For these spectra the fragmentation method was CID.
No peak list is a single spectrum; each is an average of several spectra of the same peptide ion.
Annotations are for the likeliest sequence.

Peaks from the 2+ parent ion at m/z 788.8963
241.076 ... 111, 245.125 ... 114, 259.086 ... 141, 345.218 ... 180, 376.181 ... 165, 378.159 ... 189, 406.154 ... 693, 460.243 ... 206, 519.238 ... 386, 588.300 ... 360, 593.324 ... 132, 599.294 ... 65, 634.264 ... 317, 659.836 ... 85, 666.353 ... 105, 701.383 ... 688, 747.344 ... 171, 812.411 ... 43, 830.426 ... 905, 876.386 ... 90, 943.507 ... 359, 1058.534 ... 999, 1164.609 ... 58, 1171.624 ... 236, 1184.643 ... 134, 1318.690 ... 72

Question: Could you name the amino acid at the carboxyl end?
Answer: R = arginine.

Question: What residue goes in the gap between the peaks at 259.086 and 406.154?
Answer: The difference is 147.068, which corresponds to phenylalanine (F), residue mass 147.068.

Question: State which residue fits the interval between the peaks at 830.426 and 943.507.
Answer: The distance between the peaks is 113.081, which fits the residue mass of leucine or isoleucine (L/I), 113.084.

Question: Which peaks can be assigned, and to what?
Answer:
m/z 1058.534: y9
m/z 830.426: y7
m/z 406.154: b3
m/z 701.383: y6
m/z 519.238: b4
m/z 588.300: y5
m/z 943.507: y8
m/z 634.264: b5
m/z 1171.624: y10
m/z 460.243: y4
m/z 378.159: a3
m/z 345.218: y3
m/z 747.344: b6
m/z 376.181: int. FLD
m/z 259.086: b2
m/z 241.076: b2-H2O
m/z 876.386: b7
m/z 659.836: y11++
m/z 1318.690: y11
m/z 812.411: y7-H2O

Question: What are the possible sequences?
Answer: (+42.01)-SEFLDLELQDGIR
Conf.: 99%

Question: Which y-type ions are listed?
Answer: y3, y4, y5, y6, y7, y8, y9, y10 and y11.

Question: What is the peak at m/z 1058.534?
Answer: It is y9 at m/z 1058.534: the last 9 residues (DLELQDGIR), charge 1+.

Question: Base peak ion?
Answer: m/z 1058.534 = y9; the last 9 residues (DLELQDGIR), charge 1+.

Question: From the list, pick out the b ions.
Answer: b2, b3, b4, b5, b6 and b7.